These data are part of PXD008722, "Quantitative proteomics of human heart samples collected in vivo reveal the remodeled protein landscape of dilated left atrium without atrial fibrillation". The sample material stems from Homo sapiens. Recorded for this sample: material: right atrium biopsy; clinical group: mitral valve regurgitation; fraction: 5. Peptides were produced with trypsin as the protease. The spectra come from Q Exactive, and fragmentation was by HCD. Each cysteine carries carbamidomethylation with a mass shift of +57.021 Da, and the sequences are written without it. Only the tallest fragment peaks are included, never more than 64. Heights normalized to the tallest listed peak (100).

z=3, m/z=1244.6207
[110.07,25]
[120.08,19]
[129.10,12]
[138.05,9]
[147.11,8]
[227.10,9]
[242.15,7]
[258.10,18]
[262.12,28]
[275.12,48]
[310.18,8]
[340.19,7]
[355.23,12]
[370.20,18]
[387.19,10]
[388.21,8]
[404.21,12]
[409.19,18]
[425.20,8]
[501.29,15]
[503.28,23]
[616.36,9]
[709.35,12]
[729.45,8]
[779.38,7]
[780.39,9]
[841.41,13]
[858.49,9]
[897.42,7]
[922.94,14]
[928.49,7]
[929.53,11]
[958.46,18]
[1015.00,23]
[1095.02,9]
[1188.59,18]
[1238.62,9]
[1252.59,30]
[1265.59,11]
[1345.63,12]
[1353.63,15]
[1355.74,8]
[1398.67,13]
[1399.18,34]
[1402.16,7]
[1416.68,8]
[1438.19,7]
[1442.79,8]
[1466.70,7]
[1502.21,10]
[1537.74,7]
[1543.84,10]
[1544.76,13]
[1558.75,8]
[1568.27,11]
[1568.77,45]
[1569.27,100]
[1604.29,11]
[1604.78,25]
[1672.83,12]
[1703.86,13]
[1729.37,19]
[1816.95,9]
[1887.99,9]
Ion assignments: 110.07 (immonium H), 129.10 (y1-H2O), 147.11 (y1), 242.15 (b4-H2O²⁺), 275.12 (b2), 370.20 (b3-H2O), 387.19 (y3-NH3), 388.21 (b3), 404.21 (y3), 501.29 (b4), 503.28 (y4), 616.36 (y5), 729.45 (y6), 841.41 (b15²⁺), 858.49 (y7), 922.94 (b16²⁺), 928.49 (b8), 929.53 (y8), 958.46 (b17²⁺), 1015.00 (b18²⁺), 1095.02 (b19²⁺), 1238.62 (p-H2O³⁺), 1345.63 (b25²⁺), 1355.74 (y13), 1398.67 (b12-H2O), 1402.16 (b26²⁺), 1416.68 (b12), 1438.19 (y27²⁺), 1442.79 (y14), 1502.21 (b28²⁺), 1543.84 (y15), 1544.76 (b14), 1558.75 (b29²⁺), 1672.83 (y31²⁺), 1703.86 (y16), 1729.37 (y32²⁺), 1816.95 (y17), 1887.99 (y18)
First choice: HHLIINEAMLEDAGHYALCTSGGQALAELIVQEK (firm)
Mods: only the fixed ones
Theoretical neutral mass: 3730.8447 Da
Intensity explained: 50%
Bonds covered: 22 of 33
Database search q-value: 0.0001
Source protein: Myosin-binding protein C, cardiac-type (MYBPC3, Q14896)
Residues the ladder does not order: I5-E7, M9-D12, A13-G14, G22-A25, Q32-E33